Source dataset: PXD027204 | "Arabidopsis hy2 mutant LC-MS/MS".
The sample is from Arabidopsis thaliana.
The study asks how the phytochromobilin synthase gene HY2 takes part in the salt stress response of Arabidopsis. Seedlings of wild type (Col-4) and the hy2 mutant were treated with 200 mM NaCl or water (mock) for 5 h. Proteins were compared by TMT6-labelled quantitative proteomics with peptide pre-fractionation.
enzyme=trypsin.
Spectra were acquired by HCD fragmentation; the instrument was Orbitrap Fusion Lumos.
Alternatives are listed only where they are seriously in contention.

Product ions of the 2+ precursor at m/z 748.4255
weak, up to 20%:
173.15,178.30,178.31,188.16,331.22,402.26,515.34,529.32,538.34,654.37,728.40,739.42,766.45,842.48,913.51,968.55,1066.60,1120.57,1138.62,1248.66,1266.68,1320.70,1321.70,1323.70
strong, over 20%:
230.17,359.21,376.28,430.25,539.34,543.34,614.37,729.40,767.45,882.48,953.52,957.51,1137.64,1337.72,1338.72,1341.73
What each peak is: cleaved tag (230.17), a1 (331.22), b1 (359.21), y1 (376.28), a2 (402.26), b2 (430.25), a3 (515.34), y2 (539.34), b3 (543.34), b4 (614.37), y3 (654.37), b5 (729.40), prec-H2O++ (739.42), y4 (767.45), b6 (842.48), y5 (882.48), y6 (953.52), b7 (957.51), y7 (1066.60), b8 (1120.57), y8 (1137.64)
Possible peptides:
  (+229.16)-EALADLDYK(+229.16)	near certain
Mods: a TMT 6/10/11-plex tag on the N-terminus and a TMT 6/10/11-plex tag on K9; Theoretical neutral mass: 1494.8336 Da; Error: +1.9 ppm; Intensity explained: 76%; Observed mass: 1494.836 Da; Order not fixed by the main ion series: none